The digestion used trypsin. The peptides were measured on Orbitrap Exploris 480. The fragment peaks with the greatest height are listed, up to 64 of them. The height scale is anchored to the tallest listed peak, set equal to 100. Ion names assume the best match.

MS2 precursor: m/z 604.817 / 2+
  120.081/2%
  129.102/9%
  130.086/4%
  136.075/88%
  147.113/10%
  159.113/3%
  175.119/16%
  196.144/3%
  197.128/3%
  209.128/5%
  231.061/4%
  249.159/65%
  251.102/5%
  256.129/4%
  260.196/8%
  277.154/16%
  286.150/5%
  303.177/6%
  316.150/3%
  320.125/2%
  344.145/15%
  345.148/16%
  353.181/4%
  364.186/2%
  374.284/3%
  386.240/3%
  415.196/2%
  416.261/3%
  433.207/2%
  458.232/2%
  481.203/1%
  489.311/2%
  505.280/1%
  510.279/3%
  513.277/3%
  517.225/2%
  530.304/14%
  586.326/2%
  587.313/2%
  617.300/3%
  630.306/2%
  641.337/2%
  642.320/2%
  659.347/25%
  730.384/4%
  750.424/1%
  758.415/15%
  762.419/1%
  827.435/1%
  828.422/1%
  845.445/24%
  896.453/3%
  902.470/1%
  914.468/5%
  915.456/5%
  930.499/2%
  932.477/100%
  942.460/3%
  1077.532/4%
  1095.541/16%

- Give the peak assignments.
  {"175.119": "y1", "303.177": "y2", "416.261": "y3", "530.304": "y4", "659.347": "y5", "758.415": "y6", "845.445": "y7", "932.477": "y8", "1095.541": "y9", "277.154": "b2", "364.186": "b3", "286.150": "y2-NH3", "513.277": "y4-NH3", "641.337": "y5-H2O", "642.320": "y5-NH3", "827.435": "y7-H2O", "828.422": "y7-NH3", "914.468": "y8-H2O", "915.456": "y8-NH3", "458.232": "y8-NH3++", "1077.532": "y9-H2O", "433.207": "b4-H2O", "249.159": "a2", "251.102": "internal YS", "316.150": "internal SVE", "136.075": "imm(Y)"}

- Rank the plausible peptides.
  LYSSVENIQR
Certainty: very high, 99%

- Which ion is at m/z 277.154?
  It is b2 at m/z 277.154: the first 2 residues (LY), charge 1+.

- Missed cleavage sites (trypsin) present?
  No site was missed.

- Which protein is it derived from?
  Junction plakoglobin (JUP, P14923, Homo sapiens), residues 593 to 602; it is shared, with other genes numbering 1.

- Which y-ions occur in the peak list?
  y1, y2, y3, y4, y5, y6, y7, y8 and y9.